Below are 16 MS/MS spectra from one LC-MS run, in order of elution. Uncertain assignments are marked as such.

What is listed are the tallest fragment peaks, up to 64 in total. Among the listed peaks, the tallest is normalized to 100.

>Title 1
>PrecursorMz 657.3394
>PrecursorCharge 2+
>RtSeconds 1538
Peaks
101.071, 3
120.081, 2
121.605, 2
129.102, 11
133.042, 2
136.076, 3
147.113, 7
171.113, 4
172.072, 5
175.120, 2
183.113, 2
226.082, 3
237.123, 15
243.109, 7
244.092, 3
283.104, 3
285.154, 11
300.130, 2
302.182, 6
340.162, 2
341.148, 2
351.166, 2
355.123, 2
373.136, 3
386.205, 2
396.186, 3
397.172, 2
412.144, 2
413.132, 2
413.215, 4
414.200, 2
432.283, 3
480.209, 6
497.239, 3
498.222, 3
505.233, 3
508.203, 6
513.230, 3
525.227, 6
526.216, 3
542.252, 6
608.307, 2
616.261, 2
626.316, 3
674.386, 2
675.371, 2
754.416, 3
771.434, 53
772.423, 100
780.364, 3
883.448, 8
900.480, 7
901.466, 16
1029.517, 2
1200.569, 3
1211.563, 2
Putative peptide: LGNQEPGGQ[Deamidated]TALK
Match confidence: fairly high
Also possible: LGNQ[Deamidated]EPGGQTALK (very low)
Intensity explained: 57%
Fragment ions for the first candidate:
- 147.11: y1
- 432.28: y4
- 675.37: y7
- 772.42: y8
- 901.47: y9
- 1029.52: y10
- 171.11: b2
- 285.15: b3
- 413.22: b4
- 542.25: b5
- 129.10: y1-H2O
- 754.42: y8-H2O
- 883.45: y9-H2O
- 396.19: b4-NH3
- 525.23: b5-NH3
- 172.07: internal-GN
- 243.11: internal-NQ
- 244.09: internal-GGQ[Deamidated]
- 300.13: internal-GNQ
- 341.15: internal-EPGG
- 513.23: internal-PGGQ[Deamidated]TA
- 101.07: imm Q

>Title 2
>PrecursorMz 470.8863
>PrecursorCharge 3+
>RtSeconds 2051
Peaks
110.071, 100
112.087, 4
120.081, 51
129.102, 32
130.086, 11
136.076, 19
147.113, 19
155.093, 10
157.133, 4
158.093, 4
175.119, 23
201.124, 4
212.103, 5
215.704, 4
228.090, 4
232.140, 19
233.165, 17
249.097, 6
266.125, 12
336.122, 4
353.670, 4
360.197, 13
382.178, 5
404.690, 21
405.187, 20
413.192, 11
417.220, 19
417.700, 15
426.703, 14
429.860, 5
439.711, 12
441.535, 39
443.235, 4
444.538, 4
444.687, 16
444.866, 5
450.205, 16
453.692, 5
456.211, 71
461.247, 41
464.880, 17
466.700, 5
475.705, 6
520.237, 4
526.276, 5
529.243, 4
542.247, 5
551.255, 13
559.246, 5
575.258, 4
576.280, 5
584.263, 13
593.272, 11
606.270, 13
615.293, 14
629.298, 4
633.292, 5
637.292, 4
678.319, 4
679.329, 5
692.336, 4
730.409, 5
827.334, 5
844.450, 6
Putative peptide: HQFLLTGDTQGR with a calcium ion in place of two protons (+37.947 Da); the site is not settled
Match confidence: fairly high
Fragment ions:
- 175.12: y1
- 232.14: y2
- 360.20: y3
- 461.25: y4
- 336.12: y6++
- 637.29: y11++
- 266.13: b2
- 413.19: b3
- 526.28: b4
- 475.71: b8++
- 158.09: y1-NH3
- 443.24: y4-H2O
- 249.10: b2-NH3
- 466.70: b8-H2O++
- 464.88: p-H2O+++
- 110.07: imm H
- 112.09: imm R-NH3
- 120.08: imm F

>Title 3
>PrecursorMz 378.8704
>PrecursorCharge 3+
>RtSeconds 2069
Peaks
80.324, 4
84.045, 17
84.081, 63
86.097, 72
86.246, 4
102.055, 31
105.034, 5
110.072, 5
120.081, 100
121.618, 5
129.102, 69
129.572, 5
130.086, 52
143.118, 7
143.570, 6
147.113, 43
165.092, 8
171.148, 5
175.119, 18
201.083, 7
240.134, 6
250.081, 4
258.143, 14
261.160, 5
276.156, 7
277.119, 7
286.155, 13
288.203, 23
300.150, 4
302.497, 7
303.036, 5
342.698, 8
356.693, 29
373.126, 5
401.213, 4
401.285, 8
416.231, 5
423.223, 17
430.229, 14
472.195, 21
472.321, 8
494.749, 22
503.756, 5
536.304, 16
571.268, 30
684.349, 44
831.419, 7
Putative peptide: M[Oxidation]RD[Dehydrated]VVLFEK
Match confidence: fairly high
Intensity explained: 70%
Fragment ions:
- 147.11: y1
- 276.16: y2
- 423.22: y3
- 536.30: y4
- 416.23: y7++
- 201.08: b3++
- 300.15: b5++
- 356.69: b6++
- 430.23: b7++
- 494.75: b8++
- 129.10: y1-H2O
- 130.09: y1-NH3
- 258.14: y2-H2O
- 143.57: b2-H2O++
- 261.16: internal-LF
- 277.12: internal-FE
- 84.05: imm E-H2O
- 84.08: imm K-NH3
- 86.10: imm L/I
- 102.06: imm E
- 120.08: imm F

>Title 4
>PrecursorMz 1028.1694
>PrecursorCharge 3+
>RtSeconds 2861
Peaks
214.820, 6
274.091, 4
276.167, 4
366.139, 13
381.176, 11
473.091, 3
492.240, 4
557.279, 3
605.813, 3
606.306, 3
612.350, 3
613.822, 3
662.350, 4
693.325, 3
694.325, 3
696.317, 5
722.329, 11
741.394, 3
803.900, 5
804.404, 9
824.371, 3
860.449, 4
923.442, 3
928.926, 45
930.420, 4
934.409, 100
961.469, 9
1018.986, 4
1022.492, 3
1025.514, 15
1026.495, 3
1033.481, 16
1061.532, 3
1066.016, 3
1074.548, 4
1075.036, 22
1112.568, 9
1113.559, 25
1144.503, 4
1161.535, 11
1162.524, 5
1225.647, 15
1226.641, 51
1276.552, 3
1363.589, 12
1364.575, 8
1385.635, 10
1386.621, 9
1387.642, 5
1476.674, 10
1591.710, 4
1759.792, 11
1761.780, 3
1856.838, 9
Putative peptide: LGREGVQ[Deamidated]KEDIPPADLSDQVPDTESETR
Match confidence: high
Intensity explained: 76%
Fragment ions:
- 276.17: y2
- 492.24: y4
- 722.33: y6
- 934.41: y8
- 1033.48: y9
- 1161.54: y10
- 1276.55: y11
- 1363.59: y12
- 1476.67: y13
- 1591.71: y14
- 1759.79: y16
- 1856.84: y17
- 928.93: y17++
- 612.35: b6
- 741.39: b7
- 1113.56: b10
- 557.28: b10++
- 1226.64: b11
- 613.82: b11++
- 662.35: b12++
- 803.90: b15++
- 860.45: b16++
- 961.47: b18++
- 1025.51: b19++
- 1075.04: b20++
- 1144.50: y10-NH3
- 1022.49: p-NH3+++
- 381.18: internal-PPAD
- 804.40: b15++ isotope

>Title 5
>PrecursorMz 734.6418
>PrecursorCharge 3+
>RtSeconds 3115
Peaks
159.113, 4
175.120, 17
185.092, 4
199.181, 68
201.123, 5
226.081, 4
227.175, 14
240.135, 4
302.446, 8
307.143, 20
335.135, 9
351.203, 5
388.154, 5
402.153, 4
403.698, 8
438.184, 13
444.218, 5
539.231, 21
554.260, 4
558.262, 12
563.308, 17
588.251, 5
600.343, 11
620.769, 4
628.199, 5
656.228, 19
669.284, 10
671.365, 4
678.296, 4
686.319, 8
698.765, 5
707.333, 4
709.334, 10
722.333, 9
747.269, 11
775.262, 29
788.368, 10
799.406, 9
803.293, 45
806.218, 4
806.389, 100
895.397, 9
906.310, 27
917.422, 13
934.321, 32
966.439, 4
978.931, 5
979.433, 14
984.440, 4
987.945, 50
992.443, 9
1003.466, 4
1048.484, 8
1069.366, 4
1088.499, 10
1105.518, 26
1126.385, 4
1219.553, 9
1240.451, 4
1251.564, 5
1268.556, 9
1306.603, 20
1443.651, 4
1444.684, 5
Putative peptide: M[Oxidation]HS[Dehydrated]MNGFMYGNQPGLTMC[Carbamidomethyl]K
Match confidence: low
Also possible: MHS[Dehydrated]M[Oxidation]NGFMYGNQPGLTMC[Carbamidomethyl]K (low)
Fragment ions for the first candidate:
- 307.14: y2
- 438.18: y3
- 539.23: y4
- 709.33: y6
- 806.39: y7
- 403.70: y7++
- 1048.48: y9
- 1105.52: y10
- 1268.56: y11
- 656.23: b6
- 803.29: b7
- 402.15: b7++
- 934.32: b8
- 698.77: b12++
- 788.37: y7-H2O
- 917.42: y8-NH3
- 1088.50: y10-NH3
- 1251.56: y11-NH3
- 335.14: internal-YGN

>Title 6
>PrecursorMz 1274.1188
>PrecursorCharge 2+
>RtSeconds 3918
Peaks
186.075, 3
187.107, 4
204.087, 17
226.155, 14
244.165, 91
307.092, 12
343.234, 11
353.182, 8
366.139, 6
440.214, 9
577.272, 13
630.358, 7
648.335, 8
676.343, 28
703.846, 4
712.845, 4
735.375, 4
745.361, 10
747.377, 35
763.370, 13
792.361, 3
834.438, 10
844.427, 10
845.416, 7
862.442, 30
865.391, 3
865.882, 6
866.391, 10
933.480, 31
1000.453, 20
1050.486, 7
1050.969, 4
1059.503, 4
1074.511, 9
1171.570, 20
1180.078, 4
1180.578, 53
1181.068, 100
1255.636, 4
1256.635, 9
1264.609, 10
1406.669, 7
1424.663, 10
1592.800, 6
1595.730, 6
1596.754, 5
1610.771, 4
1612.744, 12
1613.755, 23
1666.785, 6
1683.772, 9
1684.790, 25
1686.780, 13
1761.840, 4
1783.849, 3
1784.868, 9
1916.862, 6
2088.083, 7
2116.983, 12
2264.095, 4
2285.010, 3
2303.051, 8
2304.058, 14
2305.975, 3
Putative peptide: SVPPSASHVAP[Oxidation]TETFTYEWTVPK
Match confidence: very low
Also possible: SVPPSASHVAPTETFTYEW[Oxidation]TVPK (very low)
Fragment ions for the first candidate:
- 244.17: y2
- 343.23: y3
- 630.36: y5
- 1784.87: y15
- 2264.10: y20
- 1181.07: y21++
- 187.11: b2
- 763.37: b8
- 862.44: b9
- 933.48: b10
- 2304.06: b21
- 226.16: y2-H2O
- 1596.75: y13-H2O
- 745.36: b8-H2O
- 844.43: b9-H2O
- 735.38: a8
- 353.18: internal-PPSA
- 440.21: internal-PPSAS
- 577.27: internal-PPSASH

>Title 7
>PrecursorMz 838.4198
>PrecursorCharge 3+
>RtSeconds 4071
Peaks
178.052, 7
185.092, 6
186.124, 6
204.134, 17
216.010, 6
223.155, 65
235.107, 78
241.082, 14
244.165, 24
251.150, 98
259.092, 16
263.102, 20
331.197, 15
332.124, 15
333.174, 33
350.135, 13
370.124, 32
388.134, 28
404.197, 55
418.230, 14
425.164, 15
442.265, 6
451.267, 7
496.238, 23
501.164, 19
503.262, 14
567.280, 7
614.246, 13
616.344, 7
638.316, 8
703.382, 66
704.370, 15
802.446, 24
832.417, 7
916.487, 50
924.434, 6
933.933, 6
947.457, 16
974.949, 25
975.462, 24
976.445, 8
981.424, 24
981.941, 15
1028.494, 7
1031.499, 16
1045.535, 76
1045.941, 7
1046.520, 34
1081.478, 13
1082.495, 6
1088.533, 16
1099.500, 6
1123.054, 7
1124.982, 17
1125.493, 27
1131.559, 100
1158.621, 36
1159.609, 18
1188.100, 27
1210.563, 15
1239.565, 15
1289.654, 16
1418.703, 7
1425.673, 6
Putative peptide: HLSLLTTLSN[Deamidated]RVC[Carbamidomethyl]SQYAAYGEK via the M+1 peak
Match confidence: low
Also possible: HLSLLTTLSNRVC[Carbamidomethyl]SQ[Deamidated]YAAYGEK via the M+1 peak (very low)
Fragment ions for the first candidate:
- 333.17: y3
- 496.24: y4
- 567.28: y5
- 638.32: y6
- 924.43: y16++
- 974.95: y17++
- 1031.50: y18++
- 1131.56: y20++
- 1188.10: y21++
- 251.15: b2
- 451.27: b4
- 1123.05: y20-NH3++
- 223.16: a2
- 832.42: p-NH3+++
- 332.12: internal-YGE-H2O
- 350.14: internal-YGE

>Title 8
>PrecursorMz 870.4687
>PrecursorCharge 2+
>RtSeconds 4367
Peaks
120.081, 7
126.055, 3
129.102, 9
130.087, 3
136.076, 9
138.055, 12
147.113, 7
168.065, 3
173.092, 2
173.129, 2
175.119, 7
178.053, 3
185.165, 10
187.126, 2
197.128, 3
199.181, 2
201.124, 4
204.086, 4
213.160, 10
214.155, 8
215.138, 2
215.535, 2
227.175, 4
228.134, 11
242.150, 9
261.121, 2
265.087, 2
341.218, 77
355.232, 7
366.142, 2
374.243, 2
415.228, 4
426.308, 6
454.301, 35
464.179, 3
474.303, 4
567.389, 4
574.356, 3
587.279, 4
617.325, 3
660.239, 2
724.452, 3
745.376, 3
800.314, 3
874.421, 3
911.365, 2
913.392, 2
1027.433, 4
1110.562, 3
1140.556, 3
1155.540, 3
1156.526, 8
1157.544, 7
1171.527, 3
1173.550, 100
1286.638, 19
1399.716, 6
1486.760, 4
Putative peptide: IVQILPW[Oxidation]EQNEQVK
Match confidence: medium
Also possible: IVQILP[Oxidation]WEQNEQVK (very low)
Fragment ions for the first candidate:
- 147.11: y1
- 374.24: y3
- 617.33: y5
- 745.38: y6
- 874.42: y7
- 1173.55: y9
- 587.28: y9++
- 1286.64: y10
- 1399.72: y11
- 213.16: b2
- 341.22: b3
- 454.30: b4
- 567.39: b5
- 129.10: y1-H2O
- 130.09: y1-NH3
- 1155.54: y9-H2O
- 1156.53: y9-NH3
- 185.17: a2
- 426.31: a4
- 199.18: internal-IL-CO
- 214.16: internal-QI-CO
- 227.18: internal-IL
- 228.13: internal-VQ
- 242.15: internal-QI
- 355.23: internal-QIL
- 800.31: internal-PW[Oxidation]EQNE

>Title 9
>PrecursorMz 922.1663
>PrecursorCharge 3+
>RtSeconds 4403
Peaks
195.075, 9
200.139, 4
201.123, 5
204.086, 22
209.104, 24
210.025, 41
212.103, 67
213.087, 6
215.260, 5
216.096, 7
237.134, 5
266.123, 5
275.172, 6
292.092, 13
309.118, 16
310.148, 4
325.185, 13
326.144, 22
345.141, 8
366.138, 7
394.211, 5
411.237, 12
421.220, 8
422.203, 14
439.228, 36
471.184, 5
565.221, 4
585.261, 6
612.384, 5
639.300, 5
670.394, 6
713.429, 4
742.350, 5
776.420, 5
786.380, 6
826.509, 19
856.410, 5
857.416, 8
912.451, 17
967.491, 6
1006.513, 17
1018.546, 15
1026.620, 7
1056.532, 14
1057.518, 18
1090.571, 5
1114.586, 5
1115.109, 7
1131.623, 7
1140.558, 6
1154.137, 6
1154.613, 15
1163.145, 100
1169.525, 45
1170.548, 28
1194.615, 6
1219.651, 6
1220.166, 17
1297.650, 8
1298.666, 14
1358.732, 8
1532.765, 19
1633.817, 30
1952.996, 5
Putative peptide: NPNLPPETVDSLKNILTSNNIDVKK via the M+1 peak
Match confidence: very low
Also possible: NPNLPPETVDSLKN[Deamidated]ILTSNNIDVKK (very low)
Fragment ions for the first candidate:
- 1018.55: y9
- 1131.62: y10
- 1163.15: y21++
- 212.10: b2
- 326.14: b3
- 439.23: b4
- 1154.14: y21-H2O++
- 1154.61: y21-NH3++
- 195.08: b2-NH3
- 309.12: b3-NH3
- 421.22: b4-H2O
- 422.20: b4-NH3
- 325.19: internal-PNL
- 639.30: internal-PPETVD

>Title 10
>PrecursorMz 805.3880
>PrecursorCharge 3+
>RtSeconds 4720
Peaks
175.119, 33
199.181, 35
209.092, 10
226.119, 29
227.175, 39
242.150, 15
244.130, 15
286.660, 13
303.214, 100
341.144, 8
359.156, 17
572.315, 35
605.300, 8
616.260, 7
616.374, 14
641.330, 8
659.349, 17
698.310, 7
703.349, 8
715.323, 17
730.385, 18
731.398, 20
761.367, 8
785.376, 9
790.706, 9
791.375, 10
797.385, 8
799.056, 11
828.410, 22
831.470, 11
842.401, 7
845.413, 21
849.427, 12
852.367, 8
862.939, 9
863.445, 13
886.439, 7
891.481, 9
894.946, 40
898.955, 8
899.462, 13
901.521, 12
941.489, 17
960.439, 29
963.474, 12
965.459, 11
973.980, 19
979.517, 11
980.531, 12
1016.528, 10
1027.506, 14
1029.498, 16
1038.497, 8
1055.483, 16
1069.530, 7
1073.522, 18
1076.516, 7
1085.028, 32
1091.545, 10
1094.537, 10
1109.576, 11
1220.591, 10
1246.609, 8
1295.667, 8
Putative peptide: none found

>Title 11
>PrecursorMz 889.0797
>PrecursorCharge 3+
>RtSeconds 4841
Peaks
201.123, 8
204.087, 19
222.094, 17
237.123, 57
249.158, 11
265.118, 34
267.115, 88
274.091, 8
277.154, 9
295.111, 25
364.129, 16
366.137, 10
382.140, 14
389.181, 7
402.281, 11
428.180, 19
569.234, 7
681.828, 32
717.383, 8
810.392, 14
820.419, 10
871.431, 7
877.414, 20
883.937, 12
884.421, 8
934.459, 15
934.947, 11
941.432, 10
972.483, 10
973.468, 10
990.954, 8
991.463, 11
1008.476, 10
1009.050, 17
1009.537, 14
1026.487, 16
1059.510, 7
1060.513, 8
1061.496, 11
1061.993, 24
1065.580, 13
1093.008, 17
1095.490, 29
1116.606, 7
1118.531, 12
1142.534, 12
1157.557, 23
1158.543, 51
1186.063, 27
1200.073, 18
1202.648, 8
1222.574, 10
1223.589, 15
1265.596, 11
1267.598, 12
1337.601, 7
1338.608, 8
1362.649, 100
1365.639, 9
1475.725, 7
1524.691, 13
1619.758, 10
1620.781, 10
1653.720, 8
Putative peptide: MYSVN[Ammonia-loss]GYTFGSLPGLSMC[Carbamidomethyl]AEDRVK
Match confidence: medium
Fragment ions:
- 402.28: y3
- 717.38: y6
- 877.41: y7
- 1008.48: y8
- 1095.49: y9
- 1265.60: y11
- 1362.65: y12
- 681.83: y12++
- 1475.73: y13
- 1619.76: y15
- 810.39: y15++
- 883.94: y16++
- 934.46: y17++
- 1093.01: y20++
- 1142.53: y21++
- 1186.06: y22++
- 1267.60: y23++
- 295.11: b2
- 382.14: b3
- 364.13: b3-H2O
- 267.12: a2
- 201.12: internal-SL
- 237.12: internal-YT-CO
- 265.12: internal-YT

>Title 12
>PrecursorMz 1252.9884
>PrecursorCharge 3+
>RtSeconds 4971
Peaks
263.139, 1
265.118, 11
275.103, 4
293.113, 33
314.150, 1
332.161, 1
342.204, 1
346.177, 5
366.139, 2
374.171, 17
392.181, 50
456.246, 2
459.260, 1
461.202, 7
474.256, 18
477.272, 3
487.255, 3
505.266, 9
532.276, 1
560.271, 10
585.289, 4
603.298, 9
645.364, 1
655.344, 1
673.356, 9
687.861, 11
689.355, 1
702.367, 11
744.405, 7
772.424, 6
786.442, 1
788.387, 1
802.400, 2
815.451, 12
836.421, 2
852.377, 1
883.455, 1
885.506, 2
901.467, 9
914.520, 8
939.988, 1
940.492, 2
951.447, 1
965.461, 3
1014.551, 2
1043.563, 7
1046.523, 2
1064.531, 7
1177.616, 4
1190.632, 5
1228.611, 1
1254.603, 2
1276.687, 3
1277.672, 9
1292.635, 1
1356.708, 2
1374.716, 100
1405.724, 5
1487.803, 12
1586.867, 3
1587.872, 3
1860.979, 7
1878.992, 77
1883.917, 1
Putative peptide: SLPPADISDIIHSTEKGDWNKLGILDMFLGC[Carbamidomethyl]IAK via the M+2 peak
Match confidence: very low
Also possible: NTDHMRPDIVALLRSSKNAFISGM[Oxidation]IGIDPVAVFR (very low); SLPPADISDIIHSTEKGDWN[Deamidated]KLGILDMFLGC[Carbamidomethyl]IAK via the M+1 peak (very low)
Fragment ions for the first candidate:
- 1878.99: y16
- 939.99: y16++
- 1860.98: y16-H2O
- 940.49: y16++ isotope

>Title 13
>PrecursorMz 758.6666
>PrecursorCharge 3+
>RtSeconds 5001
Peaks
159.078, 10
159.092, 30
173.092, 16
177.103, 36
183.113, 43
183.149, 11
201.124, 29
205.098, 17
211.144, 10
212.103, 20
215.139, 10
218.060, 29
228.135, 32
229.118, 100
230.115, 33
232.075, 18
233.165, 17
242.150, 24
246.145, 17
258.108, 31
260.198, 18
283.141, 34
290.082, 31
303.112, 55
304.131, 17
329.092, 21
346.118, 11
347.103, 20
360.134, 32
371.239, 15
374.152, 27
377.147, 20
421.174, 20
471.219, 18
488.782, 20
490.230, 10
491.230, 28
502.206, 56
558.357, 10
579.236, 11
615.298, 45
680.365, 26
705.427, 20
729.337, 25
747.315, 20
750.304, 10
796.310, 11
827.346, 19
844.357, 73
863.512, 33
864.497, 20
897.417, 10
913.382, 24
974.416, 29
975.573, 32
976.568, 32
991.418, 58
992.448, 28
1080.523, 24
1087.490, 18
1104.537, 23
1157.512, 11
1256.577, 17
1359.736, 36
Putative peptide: AAC[Carbamidomethyl]AQLNDFLQEYGTQ[Deamidated]GC[Carbamidomethyl]QV
Match confidence: fairly high
Intensity explained: 44%
Fragment ions:
- 246.15: y2
- 750.30: y7
- 913.38: y8
- 303.11: b3
- 374.15: b4
- 502.21: b5
- 615.30: b6
- 729.34: b7
- 844.36: b8
- 991.42: b9
- 228.14: y2-H2O
- 229.12: y2-NH3
- 827.35: b8-NH3
- 974.42: b9-NH3
- 1087.49: b10-NH3
- 346.12: internal-GC[Carbamidomethyl]Q
- 347.10: internal-Q[Deamidated]GC[Carbamidomethyl]
- 360.13: internal-C[Carbamidomethyl]AQ
- 377.15: internal-NDF
- 421.17: internal-QEY
- 471.22: internal-QLND
- 490.23: internal-LNDF

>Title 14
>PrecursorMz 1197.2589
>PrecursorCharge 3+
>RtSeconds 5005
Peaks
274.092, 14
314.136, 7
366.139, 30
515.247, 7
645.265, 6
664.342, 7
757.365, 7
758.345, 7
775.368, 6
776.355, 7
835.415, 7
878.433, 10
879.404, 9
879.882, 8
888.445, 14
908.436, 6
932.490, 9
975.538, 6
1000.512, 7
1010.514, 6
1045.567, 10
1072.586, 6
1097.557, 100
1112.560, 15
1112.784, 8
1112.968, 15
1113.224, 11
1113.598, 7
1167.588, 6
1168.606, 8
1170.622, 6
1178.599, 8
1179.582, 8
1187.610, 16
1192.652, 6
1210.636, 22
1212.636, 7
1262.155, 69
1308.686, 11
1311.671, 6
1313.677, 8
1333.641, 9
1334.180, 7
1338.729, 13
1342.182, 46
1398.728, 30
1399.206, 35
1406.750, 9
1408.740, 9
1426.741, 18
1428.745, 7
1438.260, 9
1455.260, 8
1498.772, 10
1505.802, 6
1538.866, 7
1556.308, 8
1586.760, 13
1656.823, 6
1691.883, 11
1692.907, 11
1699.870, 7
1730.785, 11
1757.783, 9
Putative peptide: ETTFNSLLC[Carbamidomethyl]PSGGEVSEELSLKLPPNVVEESAR via the M+1 peak
Match confidence: medium
Also possible: ETTFN[Deamidated]SLLC[Carbamidomethyl]PSGGEVSEELSLKLPPNVVEESAR (very low)
Fragment ions for the first candidate:
- 1000.51: y9
- 1097.56: y10
- 1210.64: y11
- 1338.73: y12
- 1538.87: y14
- 1262.16: y24++
- 1342.18: y25++
- 1398.73: y26++
- 1455.26: y27++
- 1498.77: y28++
- 1192.65: y11-H2O
- 1333.64: y25-NH3++
- 314.14: b3-H2O
- 775.37: b7-H2O
- 776.36: b7-NH3
- 888.45: b8-H2O

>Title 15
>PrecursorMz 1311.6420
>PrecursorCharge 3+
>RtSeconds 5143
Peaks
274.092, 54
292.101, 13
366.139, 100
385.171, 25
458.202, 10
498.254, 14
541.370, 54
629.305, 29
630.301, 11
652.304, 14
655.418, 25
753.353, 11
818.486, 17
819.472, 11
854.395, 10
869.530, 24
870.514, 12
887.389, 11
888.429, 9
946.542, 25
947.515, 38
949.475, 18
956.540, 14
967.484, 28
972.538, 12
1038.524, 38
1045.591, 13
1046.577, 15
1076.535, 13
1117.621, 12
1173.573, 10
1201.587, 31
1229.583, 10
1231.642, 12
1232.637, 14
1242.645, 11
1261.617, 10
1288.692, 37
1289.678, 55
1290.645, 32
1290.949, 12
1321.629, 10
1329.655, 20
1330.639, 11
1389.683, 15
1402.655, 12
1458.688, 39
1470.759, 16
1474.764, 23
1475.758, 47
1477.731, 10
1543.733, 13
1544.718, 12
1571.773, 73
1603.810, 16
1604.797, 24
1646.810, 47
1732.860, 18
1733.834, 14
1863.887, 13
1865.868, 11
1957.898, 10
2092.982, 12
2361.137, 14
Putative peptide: GGASEHITTLAYQELPTADLMQEWGDAVQ[Deamidated]YNPAIIK via the M+1 peak
Match confidence: fairly high
Intensity explained: 48%
Fragment ions:
- 541.37: y5
- 655.42: y6
- 818.49: y7
- 947.52: y8
- 1046.58: y9
- 1117.62: y10
- 1232.64: y11
- 1289.68: y12
- 1475.76: y13
- 1604.80: y14
- 1732.86: y15
- 1863.89: y16
- 2361.14: y21
- 652.30: b7
- 753.35: b8
- 854.40: b9
- 967.48: b10
- 1038.52: b11
- 1201.59: b12
- 1329.66: b13
- 1458.69: b14
- 1571.77: b15
- 949.48: b10-H2O
- 385.17: internal-PTAD
- 498.25: internal-PTADL

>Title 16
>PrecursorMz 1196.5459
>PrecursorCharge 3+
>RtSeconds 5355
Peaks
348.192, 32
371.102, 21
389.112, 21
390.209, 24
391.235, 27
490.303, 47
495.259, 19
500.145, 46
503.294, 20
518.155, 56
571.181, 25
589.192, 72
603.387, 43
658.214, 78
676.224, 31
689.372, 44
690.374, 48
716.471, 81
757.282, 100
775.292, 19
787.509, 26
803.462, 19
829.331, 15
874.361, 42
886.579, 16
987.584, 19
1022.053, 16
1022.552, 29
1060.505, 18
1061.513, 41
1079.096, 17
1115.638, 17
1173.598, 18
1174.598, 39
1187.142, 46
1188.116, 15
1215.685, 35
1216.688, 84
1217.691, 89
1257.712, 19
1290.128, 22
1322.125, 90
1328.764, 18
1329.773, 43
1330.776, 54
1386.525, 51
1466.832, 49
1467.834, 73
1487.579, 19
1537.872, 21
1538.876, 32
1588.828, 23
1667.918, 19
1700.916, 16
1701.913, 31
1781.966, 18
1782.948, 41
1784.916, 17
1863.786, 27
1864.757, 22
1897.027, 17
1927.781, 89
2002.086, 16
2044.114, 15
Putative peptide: C[Pyro-carbamidomethyl]SGTEASVVAPPPVVLLPDVETPSEEDC[Carbamidomethyl]M[Oxidation]FGNGK
Match confidence: very low
Fragment ions:
- 829.33: y7
- 1386.53: y12
- 1487.58: y13
- 1927.78: y17
- 1322.13: y24++
- 389.11: b4
- 518.16: b5
- 589.19: b6
- 676.22: b7
- 775.29: b8
- 874.36: b9
- 1290.13: y24-CH4SO++
- 371.10: b4-H2O
- 500.15: b5-H2O
- 571.18: b6-H2O
- 658.21: b7-H2O
- 757.28: b8-H2O
- 391.24: internal-PPPV
- 490.30: internal-PPPVV
- 603.39: internal-PPPVVL

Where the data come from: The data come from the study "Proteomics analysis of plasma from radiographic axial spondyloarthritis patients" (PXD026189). This sample is of Homo sapiens origin. The sample: material: depleted plasma; time: baseline; treatment: none (pre-treatment); clinical group: axial spondyloarthritis, responder. The digesting enzyme was trypsin. The data come from Q Exactive HF.